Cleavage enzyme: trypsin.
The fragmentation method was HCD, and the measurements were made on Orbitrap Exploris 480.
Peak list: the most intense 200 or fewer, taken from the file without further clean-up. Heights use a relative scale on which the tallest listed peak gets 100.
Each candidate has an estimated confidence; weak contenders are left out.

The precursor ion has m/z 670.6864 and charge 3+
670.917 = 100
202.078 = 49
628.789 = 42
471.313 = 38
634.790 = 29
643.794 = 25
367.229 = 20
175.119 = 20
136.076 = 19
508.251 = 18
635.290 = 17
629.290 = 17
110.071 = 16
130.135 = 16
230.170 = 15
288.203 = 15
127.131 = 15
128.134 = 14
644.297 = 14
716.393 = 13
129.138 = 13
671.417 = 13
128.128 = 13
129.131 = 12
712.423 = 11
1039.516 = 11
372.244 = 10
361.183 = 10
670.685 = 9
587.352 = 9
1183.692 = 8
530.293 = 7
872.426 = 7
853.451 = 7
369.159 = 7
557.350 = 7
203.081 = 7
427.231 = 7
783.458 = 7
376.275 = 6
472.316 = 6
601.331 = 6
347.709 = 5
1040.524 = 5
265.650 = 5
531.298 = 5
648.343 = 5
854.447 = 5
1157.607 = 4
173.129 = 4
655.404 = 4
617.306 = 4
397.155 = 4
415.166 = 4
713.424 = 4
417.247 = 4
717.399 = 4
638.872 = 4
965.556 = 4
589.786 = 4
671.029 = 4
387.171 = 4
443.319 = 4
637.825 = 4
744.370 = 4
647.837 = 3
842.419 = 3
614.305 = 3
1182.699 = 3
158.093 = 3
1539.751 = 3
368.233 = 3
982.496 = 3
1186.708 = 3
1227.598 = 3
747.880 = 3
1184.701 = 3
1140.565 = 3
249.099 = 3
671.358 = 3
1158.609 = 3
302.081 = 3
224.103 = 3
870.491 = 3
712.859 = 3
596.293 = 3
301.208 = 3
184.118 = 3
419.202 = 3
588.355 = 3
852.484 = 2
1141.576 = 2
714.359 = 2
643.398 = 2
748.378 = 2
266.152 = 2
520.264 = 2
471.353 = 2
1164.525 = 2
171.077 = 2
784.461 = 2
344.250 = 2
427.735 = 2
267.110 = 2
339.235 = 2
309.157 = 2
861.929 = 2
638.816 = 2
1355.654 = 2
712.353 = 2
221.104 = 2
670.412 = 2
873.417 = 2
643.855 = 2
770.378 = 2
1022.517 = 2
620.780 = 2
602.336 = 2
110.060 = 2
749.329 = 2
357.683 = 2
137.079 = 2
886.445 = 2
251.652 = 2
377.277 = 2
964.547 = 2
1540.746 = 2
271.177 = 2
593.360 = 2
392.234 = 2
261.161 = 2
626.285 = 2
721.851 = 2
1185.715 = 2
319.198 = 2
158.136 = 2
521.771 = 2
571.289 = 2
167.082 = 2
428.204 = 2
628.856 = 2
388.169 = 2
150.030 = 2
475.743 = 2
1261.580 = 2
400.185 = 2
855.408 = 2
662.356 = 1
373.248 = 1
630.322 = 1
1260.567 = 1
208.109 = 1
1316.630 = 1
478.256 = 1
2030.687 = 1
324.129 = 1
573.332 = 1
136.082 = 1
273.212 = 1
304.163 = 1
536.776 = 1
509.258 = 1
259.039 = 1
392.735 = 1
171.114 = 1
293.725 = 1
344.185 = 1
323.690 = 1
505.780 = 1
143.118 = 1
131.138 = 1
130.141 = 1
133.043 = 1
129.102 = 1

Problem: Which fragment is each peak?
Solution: 175.119 y(1) +R; 288.203 y(2) +L; 417.247 y(3) +E; 587.352 y(5) +AV; 716.393 y(6) +E; 853.451 y(7) +H; 427.231 y(7)++; 982.496 y(8) +E; 1039.516 y(9) +G; 520.264 y(9)++; 1140.565 y(10) +T; 1227.598 y(11) +S; 614.305 y(11)++; 1355.654 y(13) +GA; 721.851 y(14)++ +S; 1539.751 y(15) +P; 770.378 y(15)++; 301.208 b(1) +[TMT6plex]-A; 372.244 b(2) +A; 471.313 b(3) +V; 655.404 b(5) +PS; 712.423 b(6) +G; 783.458 b(7) +A; 870.491 b(8) +S; 1157.607 b(11) +TGE; 647.837 b(12)++ +H; 712.353 b(13)++ +E; 747.880 b(14)++ +A; 861.929 b(16)++ +VE; 158.093 y(1)-NH3; 271.177 y(2)-NH3; 852.484 b(8)-H2O; 273.212 a(1); 344.250 a(2); 443.319 a(3); 670.685 parent+++; 324.129 internal GEH; 400.185 internal PSGAS; 110.071 H immonium; 230.170 tag ion; 127.131 tag reporter; 128.128 tag reporter; 128.134 tag reporter; 129.131 tag reporter; 129.138 tag reporter; 130.135 tag reporter; 130.141 tag reporter; 131.138 tag reporter; 373.248 b(2) isotope; 427.735 y(7)++ isotope; 472.316 b(3) isotope; 588.355 y(5) isotope; 648.343 b(12)++ isotope; 712.859 b(13)++ isotope; 713.424 b(6) isotope; 717.399 y(6) isotope; 748.378 b(14)++ isotope; 784.461 b(7) isotope; 854.447 y(7) isotope; 1040.524 y(9) isotope; 1141.576 y(10) isotope; 1158.609 b(11) isotope; 1540.746 y(15) isotope

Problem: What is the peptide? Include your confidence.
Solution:
* [TMT6plex]-AAVPSGASTGEHEAVELR | 99%

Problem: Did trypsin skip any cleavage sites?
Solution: Zero missed sites.